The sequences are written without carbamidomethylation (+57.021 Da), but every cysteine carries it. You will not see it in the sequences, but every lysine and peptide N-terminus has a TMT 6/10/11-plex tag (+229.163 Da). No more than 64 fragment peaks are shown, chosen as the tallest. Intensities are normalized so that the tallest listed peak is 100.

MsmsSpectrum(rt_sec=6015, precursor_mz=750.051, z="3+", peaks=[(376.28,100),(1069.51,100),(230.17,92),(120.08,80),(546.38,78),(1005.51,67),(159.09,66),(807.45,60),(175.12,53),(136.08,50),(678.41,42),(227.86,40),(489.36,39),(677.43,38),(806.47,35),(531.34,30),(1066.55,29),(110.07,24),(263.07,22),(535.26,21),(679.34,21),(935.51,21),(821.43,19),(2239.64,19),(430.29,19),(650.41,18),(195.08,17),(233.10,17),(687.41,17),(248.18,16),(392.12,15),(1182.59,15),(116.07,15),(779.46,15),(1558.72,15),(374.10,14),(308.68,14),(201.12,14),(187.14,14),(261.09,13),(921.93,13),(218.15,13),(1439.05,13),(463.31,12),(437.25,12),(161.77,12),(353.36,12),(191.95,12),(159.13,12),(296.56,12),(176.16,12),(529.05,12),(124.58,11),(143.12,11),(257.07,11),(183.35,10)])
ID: LSTFEM[+15.9949]DIMEEMGIK (99%)
PTMs: oxidation on M6
Formula: C92[13C]8H164N18[15N]2O31S3
Monoisotopic mass: 2247.1243 Da
Explained intensity: 61%
Bonds covered: 12 of 14
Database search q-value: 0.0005
Taxon: Drosophila melanogaster
Precursor neutral mass: 2247.131 Da
Stretches of unproven order: L1-S2, M6-D7
Peaks accounted for: 376.28 -> y(1), 1069.51 -> b(7), 230.17 -> cleaved tag, 120.08 -> imm(F), 546.38 -> y(3), 1005.51 -> b(7)-CH4SO, 807.45 -> b(5), 678.41 -> b(4), 489.36 -> y(2), 677.43 -> y(4), 806.47 -> y(5), 531.34 -> b(3), 1066.55 -> y(7), 263.07 -> int M[+15.9949]D, 935.51 -> y(6), 430.29 -> b(2), 650.41 -> a(4), 233.10 -> int ME-CO, 392.12 -> int EM[+15.9949]D, 1182.59 -> b(8), 779.46 -> a(5), 374.10 -> int EM[+15.9949]D-H2O, 261.09 -> int ME

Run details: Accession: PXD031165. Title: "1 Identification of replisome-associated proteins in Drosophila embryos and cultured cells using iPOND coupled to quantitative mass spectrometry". The material is from Drosophila melanogaster. Sample details: extract: iPOND streptavidin pull-down of EdU-labelled nascent chromatin; multiplexed conditions: EdU pulse and thymidine chase replicates. Proteins were digested with trypsin. The peptide ions were fragmented by HCD.